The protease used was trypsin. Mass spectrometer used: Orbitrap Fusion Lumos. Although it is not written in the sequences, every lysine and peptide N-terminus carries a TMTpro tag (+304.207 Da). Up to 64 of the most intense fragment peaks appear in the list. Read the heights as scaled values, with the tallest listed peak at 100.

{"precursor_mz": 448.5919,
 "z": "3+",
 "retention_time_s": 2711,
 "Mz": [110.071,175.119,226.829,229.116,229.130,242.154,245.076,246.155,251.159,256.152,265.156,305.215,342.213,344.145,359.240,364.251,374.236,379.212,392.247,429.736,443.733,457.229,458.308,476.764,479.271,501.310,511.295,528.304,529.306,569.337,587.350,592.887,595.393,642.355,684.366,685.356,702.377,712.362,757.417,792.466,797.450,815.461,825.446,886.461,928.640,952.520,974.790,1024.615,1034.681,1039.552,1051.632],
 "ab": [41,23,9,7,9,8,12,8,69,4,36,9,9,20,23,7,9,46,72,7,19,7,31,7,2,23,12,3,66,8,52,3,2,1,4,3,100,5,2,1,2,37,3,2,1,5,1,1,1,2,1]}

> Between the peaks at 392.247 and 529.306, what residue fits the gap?
Gap of 137.059 observed, consistent with residue mass 137.059 for histidine (H).

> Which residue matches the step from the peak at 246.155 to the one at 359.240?
The spacing of 113.085 matches leucine or isoleucine (L/I), whose residue mass is 113.084.

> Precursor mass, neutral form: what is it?
The expression (m/z − 1.00728) × 3 evaluates to 1342.754 Da.

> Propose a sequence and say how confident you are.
{"SHLDEVIAR": "near certain"}

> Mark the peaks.
702.38 = y6, 392.25 = b1, 529.31 = b2, 587.35 = y5, 379.21 = b4^2, 110.07 = immonium H, 815.46 = y7, 265.16 = b2^2, 458.31 = y4, 501.31 = a2, 359.24 = y3, 175.12 = y1, 344.15 = internal DEV, 443.73 = b5^2, 245.08 = internal DE, 511.30 = b2-H2O, 229.13 = y2-NH3, 342.21 = y3-NH3, 305.22 = whole tag, 246.16 = y2, 569.34 = y5-H2O, 476.76 = y8^2, 229.12 = internal LD, 364.25 = a1, 457.23 = internal LDEV, 952.52 = y8, 256.15 = b2-H2O^2, 684.37 = y6-H2O, 685.36 = y6-NH3, 757.42 = b4, 886.46 = b5, 797.45 = y7-H2O

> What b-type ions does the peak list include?
b1, b2, b4 and b5.

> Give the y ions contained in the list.
y1, y2, y3, y4, y5, y6, y7 and y8.

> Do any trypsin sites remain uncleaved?
No site was missed.

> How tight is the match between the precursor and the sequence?
The calculated value is m/z 448.5916, and the resulting error is +0.7 ppm.